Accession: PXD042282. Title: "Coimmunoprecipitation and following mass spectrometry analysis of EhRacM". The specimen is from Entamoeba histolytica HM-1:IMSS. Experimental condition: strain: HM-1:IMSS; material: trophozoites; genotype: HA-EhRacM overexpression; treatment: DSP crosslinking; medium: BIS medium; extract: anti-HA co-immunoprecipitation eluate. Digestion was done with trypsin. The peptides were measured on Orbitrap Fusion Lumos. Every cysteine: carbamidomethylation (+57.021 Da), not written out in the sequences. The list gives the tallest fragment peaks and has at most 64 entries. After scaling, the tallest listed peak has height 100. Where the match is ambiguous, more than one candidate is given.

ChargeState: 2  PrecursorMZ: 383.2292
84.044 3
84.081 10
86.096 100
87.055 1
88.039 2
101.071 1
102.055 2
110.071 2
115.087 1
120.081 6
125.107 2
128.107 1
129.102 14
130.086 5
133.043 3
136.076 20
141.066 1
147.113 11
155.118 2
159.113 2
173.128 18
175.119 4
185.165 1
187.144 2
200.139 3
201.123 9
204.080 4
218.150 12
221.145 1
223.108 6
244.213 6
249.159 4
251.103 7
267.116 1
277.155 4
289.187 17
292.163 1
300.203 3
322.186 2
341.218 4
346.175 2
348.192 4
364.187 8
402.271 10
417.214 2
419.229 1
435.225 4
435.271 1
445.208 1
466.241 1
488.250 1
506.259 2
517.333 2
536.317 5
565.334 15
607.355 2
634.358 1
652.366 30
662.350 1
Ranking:
  LSYLAAK (secure, 99%)
Modifications: none | Chemical formula: C36H60N8O10 | Calculated mass: 764.4432 Da | Error: +0.8 ppm | Share of listed intensity explained: 81% | Cleavages seen: 6 of 6 | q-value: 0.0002 | Neutral mass: 764.444 Da | Order not fixed by the main ion series: none
Peak assignments: 84.081 [Imm-K-NH3]; 86.096 [Imm-L/I]; 129.102 [y1-H2O]; 130.086 [y1-NH3]; 136.076 [Imm-Y]; 147.113 [y1]; 173.128 [a2]; 200.139 [y2-H2O]; 201.123 [b2]; 218.150 [y2]; 223.108 [internal-SY-CO]; 249.159 [internal-YL-CO]; 251.103 [internal-SY]; 277.155 [internal-YL]; 289.187 [y3]; 346.175 [b3-H2O]; 348.192 [internal-YLA]; 364.187 [b3]; 402.271 [y4]; 419.229 [internal-YLAA]; 435.225 [internal-SYLA]; 565.334 [y5]; 634.358 [y6-H2O]; 652.366 [y6]